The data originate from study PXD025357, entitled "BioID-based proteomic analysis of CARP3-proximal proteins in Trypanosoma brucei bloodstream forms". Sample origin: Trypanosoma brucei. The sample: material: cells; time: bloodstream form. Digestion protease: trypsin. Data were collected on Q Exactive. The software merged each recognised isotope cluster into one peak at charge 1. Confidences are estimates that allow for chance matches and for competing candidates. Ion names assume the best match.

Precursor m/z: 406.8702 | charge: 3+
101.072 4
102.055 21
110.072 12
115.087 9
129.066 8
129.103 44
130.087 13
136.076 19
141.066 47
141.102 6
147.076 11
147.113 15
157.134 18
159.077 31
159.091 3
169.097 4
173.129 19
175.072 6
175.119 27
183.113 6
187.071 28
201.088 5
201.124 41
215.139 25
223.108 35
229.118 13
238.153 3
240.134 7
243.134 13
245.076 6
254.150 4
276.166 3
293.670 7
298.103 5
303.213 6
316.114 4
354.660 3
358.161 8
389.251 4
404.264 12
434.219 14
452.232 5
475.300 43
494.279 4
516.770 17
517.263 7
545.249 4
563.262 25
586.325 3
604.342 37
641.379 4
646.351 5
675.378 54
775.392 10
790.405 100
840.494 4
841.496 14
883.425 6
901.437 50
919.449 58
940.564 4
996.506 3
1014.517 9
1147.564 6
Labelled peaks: 790.405: y7, 919.449: y8, 675.378: y6, 901.437: y8-H2O, 475.300: y4, 201.124: int(DL-CO), 604.342: y5, 159.077: a2, 187.071: b2, 175.119: y1, 215.139: int(LE-CO), 102.055: E immonium, 516.770: y9++, 229.118: int(DL), 243.134: int(LE), 404.264: y3, 1014.517: y9-H2O, 358.161: int(DLE), 293.670: y5-H2O++, 1147.564: y10, 245.076: int(ED), 303.213: y2, 201.088: int(AE), 298.103: int(EDA-H2O), 316.114: int(EDA), 238.153: y4++
Rank 1: ADLEDAEATKR
Probability: 99%
Modified residues: none; Formula: C49H83N15O21; Monoisotopic mass: 1217.5888 Da; Precursor mass error: -0.0 ppm; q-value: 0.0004; Source protein: 73 kDa paraflagellar rod protein (PFRC, Q26789); Protein positions: 290-300; Neutral mass: 1217.589 Da; Order taken from the database: none